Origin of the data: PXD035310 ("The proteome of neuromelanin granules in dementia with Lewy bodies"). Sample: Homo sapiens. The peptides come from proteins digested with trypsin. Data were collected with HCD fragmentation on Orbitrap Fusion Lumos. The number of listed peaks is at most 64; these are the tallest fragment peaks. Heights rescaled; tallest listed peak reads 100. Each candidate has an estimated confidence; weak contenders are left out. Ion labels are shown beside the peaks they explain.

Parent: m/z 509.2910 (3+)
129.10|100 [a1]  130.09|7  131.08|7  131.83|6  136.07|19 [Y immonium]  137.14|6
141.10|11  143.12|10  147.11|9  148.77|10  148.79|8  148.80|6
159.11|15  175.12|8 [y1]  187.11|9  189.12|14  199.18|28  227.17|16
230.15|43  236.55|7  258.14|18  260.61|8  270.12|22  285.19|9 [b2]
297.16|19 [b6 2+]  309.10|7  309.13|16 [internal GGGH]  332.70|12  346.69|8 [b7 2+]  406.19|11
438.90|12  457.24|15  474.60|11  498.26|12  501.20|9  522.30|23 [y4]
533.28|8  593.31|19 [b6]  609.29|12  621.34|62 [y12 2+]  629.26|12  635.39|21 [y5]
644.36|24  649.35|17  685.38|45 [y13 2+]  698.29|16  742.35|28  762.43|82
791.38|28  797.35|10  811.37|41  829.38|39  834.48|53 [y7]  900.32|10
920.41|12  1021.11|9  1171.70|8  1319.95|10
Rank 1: [Carbamidomethyl]-VKGGGHVAQIYAIR (prob. 0.70)